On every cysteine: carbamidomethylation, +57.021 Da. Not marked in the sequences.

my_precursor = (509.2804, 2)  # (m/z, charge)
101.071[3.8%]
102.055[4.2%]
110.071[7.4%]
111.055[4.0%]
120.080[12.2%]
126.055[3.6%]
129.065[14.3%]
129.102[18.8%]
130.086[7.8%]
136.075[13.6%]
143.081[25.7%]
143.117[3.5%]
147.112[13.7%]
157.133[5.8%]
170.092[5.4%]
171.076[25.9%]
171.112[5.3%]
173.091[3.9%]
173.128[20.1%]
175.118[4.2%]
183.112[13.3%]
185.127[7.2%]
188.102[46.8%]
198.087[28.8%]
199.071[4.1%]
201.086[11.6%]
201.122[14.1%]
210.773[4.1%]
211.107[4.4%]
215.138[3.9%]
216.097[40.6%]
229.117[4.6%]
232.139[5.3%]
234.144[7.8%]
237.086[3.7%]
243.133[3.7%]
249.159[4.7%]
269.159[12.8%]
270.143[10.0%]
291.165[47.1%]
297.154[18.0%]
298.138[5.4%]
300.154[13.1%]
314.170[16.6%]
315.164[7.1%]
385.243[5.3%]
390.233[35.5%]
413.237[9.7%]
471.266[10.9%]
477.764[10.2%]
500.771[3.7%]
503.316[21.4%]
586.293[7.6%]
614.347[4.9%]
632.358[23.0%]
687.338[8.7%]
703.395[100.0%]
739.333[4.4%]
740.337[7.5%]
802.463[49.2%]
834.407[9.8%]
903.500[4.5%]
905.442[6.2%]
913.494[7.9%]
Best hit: NTVAEIVGSK 99%
Modified residues: none
Molecular formula: C43H76N12O16
Precursor mass error: -3.9 ppm
Matched intensity: 70%
Bond coverage: 8 of 9
Source protein: Carboxypeptidase Q (LOC116289924, A0A6P8H8F7)
Residues: 275-284
Measured neutral mass: 1016.546 Da
Fragment matches: y7 = 703.395, y8 = 802.463, y3 = 291.165, a2 = 188.102, b2 = 216.097, y4 = 390.233, b2-H2O = 198.087, y6 = 632.358, y5 = 503.316, TV-CO internal = 173.128, y1-H2O = 129.102, b3-H2O = 297.154, AEI internal = 314.170, TV internal = 201.122, y1 = 147.112, TV-H2O internal = 183.112, VAE internal = 300.154, AE internal = 201.086, VAEI internal = 413.237, y2 = 234.144, y1-NH3 = 130.086, b3 = 315.164, b3-NH3 = 298.138, VA internal = 171.112, y6-H2O = 614.347, imm E = 102.055, b2-NH3 = 199.071, AE-CO internal = 173.091, EI-CO internal = 215.138, precursor-NH3²⁺ = 500.771, EI internal = 243.133, VA-CO internal = 143.117

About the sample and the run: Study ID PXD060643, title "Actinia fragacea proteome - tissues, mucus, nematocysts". Sampled organism(s): Actinia fragacea. Sample conditions: extract: SDT buffer protein extract, trypsin digest. The digest was prepared with trypsin. MS instrument: Q Exactive HF | fragmentation: HCD.